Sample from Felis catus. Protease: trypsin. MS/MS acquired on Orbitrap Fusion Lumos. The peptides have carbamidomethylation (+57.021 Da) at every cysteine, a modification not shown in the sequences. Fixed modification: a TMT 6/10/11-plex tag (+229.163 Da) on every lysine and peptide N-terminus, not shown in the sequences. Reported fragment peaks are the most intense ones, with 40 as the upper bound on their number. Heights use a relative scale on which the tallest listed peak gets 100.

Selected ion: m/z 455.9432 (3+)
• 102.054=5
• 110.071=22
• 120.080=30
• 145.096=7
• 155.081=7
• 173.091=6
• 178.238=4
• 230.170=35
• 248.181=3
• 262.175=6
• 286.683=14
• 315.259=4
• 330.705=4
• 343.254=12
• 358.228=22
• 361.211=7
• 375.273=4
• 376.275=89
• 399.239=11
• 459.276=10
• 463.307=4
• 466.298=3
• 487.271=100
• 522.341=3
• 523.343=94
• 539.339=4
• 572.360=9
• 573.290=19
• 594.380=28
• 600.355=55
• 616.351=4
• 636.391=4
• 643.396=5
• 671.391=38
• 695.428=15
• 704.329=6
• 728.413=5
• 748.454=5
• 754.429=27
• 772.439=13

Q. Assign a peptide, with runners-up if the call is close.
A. QEIATAFK (confidence 0.99)

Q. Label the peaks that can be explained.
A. imm. E = 102.05, imm. F = 120.08, int. AT-CO = 145.10, int. AT-H2O = 155.08, int. AT = 173.09, tag ion = 230.17, y2(2+) = 262.18, b1 = 358.23, y1 = 376.28, a2 = 459.28, b2 = 487.27, y2 = 523.34, a3 = 572.36, y3 = 594.38, b3 = 600.36, a4 = 643.40, b4 = 671.39, y4 = 695.43, y5-H2O = 748.45, b5-H2O = 754.43, b5 = 772.44